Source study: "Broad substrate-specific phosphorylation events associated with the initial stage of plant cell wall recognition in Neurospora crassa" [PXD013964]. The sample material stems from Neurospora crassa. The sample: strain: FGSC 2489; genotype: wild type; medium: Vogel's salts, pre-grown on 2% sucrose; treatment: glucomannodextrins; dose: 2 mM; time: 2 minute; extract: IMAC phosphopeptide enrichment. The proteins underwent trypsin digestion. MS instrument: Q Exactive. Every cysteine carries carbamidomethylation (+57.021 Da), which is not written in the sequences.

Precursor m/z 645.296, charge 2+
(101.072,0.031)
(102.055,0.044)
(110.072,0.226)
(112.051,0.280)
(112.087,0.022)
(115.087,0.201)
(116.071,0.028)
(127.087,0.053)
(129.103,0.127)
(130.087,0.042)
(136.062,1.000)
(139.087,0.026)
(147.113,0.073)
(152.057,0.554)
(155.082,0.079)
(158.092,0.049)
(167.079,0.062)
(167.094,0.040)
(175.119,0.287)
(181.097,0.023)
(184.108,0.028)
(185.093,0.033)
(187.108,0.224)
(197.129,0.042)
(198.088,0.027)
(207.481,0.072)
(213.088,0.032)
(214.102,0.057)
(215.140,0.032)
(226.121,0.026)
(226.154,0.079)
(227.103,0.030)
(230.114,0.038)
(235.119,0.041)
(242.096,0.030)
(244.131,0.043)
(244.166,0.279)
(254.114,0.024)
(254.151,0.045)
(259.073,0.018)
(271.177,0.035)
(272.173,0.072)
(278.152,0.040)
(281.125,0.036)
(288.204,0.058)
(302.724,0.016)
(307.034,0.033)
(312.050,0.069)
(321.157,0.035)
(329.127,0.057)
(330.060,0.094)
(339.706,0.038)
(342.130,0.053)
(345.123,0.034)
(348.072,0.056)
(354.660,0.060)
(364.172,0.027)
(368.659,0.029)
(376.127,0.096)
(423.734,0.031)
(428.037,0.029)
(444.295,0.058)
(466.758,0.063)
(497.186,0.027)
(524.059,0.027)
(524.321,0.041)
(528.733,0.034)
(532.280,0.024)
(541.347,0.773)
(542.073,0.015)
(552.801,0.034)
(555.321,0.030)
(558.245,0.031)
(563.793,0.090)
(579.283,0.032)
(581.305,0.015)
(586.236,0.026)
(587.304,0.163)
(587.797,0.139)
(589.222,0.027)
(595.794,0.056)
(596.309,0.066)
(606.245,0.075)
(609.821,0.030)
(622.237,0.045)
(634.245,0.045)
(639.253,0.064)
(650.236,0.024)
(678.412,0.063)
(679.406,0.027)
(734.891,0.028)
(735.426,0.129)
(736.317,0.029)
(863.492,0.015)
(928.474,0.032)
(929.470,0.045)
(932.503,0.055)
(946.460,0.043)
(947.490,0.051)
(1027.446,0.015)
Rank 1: QMS(ph)QGHPGVIR
Estimated probability: 0.99
Modifications: phosphorylation on S3; Elemental formula: C50H85N18O18PS; Matched intensity: 28%; Cleavages seen: 7 of 10; Protein: Transcription factor MST12 (pp-1, Q1K623); Location: 563-573; Protein's organism: Neurospora crassa; Stretches of unproven order: Q1-S3, G8-V9
Fragment annotation:
- y5, 541.347
- y1, 175.119
- Imm-H, 110.072
- y7, 735.426
- prec-H3PO4^2, 596.309
- y9-H3PO4^2, 466.758
- y6, 678.412
- y4, 444.295
- y2, 288.204
- b3-H3PO4, 329.127
- y9-H3PO4, 932.503
- y1-NH3, 158.092
- internal-PGV, 254.151
- y5-NH3, 524.321
- y6^2, 339.706
- y5^2, 271.177
- y8-NH3^2, 423.734
- a1, 101.072
- b10^2, 558.245
- b2-H2O, 242.096
- y10-H3PO4^2, 532.280
- Imm-R-NH3, 112.087
- y8, 863.492